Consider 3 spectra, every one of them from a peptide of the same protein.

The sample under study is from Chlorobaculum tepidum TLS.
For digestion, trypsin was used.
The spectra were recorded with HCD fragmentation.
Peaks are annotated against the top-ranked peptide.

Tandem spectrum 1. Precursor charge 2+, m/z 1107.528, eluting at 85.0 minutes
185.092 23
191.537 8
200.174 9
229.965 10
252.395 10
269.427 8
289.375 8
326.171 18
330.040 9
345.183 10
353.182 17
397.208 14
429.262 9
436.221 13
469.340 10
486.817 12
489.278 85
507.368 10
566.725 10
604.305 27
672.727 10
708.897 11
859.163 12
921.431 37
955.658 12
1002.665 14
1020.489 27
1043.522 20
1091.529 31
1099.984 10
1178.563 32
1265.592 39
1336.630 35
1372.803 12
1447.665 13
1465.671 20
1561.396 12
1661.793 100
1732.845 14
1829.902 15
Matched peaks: y5 (489.278), y6 (604.305), y9 (921.431), y10 (1020.489), y11 (1091.529), y12 (1178.563), y13 (1265.592), y14 (1336.630), y15 (1465.671), y17 (1661.793), y18 (1732.845), y19 (1829.902), y15-H2O (1447.665), internal PS (185.092), internal PVE (326.171), internal APSP (353.182), internal APVE (397.208)
Suggested sequence: EAPSPAPVEASSAVSTEN[Deamidated]GSGIR 99%

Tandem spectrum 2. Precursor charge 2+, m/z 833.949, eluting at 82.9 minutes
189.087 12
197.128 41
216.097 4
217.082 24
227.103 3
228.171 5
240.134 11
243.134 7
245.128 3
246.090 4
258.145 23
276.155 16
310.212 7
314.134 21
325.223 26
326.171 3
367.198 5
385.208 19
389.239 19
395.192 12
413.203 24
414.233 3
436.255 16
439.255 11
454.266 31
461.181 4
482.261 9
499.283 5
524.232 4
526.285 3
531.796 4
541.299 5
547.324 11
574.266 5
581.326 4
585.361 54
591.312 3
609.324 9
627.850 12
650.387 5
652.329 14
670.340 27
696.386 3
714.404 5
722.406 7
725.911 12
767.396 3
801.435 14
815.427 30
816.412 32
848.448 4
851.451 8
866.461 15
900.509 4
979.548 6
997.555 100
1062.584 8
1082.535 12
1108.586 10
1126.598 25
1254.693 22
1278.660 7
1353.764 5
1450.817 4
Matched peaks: y2 (276.155), y3 (389.239), y5 (585.361), y6 (714.404), y7 (801.435), y8 (900.509), y9 (997.555), y9++ (499.283), y10 (1126.598), y11 (1254.693), y11++ (627.850), y12 (1353.764), y13 (1450.817), y13++ (725.911), b2 (217.082), b3 (314.134), b4 (413.203), b5 (541.299), b6 (670.340), b7 (767.396), b8 (866.461), b10 (1082.535), b12 (1278.660), y2-H2O (258.145), y9-H2O (979.548), y10-H2O (1108.586), b4-H2O (395.192), b6-H2O (652.329), b8-H2O (848.448), a2 (189.087), a4 (385.208), internal PV (197.128), internal EP (227.103), internal VK (228.171), internal IE (243.134), internal PVI (310.212), internal PVK (325.223), internal EPV (326.171), internal EPVI (439.255), internal EPVK (454.266), internal PVSEPV (609.324), internal PVKEPV (650.387)
Suggested sequence: SEPVKEPVSEPVIEK 99%

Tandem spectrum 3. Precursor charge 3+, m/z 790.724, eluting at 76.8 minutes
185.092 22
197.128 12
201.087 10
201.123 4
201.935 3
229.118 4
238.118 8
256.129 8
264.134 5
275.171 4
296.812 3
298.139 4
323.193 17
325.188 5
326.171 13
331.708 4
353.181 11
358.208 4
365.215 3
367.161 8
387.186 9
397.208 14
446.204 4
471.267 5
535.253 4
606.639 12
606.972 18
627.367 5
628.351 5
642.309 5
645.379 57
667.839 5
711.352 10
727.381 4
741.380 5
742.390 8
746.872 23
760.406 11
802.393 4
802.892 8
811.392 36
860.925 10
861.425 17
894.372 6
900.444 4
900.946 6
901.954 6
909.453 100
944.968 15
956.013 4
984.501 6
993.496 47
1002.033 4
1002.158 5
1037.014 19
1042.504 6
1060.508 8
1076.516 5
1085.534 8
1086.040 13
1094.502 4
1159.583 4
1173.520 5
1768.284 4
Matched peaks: y6 (645.379), y6++ (323.193), y7 (760.406), y13++ (667.839), y14++ (711.352), y15++ (746.872), y16++ (811.392), y17++ (860.925), y18++ (909.453), y19++ (944.968), y20++ (993.496), y21++ (1037.014), y22++ (1085.534), b2 (201.087), b3 (298.139), y6-H2O (627.367), y6-NH3 (628.351), y7-H2O (742.390), y10-NH3 (1060.508), y16-H2O++ (802.393), y18-H2O++ (900.444), y18-NH3++ (900.946), y20-H2O++ (984.501), b4-H2O (367.161), b6-H2O (535.253), internal PS (185.092), internal PV (197.128), internal VE-CO (201.123), internal VE (229.118), internal APS-H2O (238.118), internal APS (256.129), internal PVE (326.171), internal APSP (353.181), internal PAPV (365.215), internal VEAS (387.186), internal APVE (397.208), y17++ iso1 (861.425), y22++ iso1 (1086.040)
Suggested sequence: EAPSPAPVEASSAVSTEN[Deamidated]GSGIRR 99%

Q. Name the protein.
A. Uncharacterized protein (CT1940, Q8KB51).

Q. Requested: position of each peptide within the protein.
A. EAPSPAPVEASSAVSTENGSGIR (450-472), EAPSPAPVEASSAVSTENGSGIRR (450-473), SEPVKEPVSEPVIEK (646-660).

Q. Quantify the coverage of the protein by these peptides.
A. Of 680 residues, they cover 39 (6%).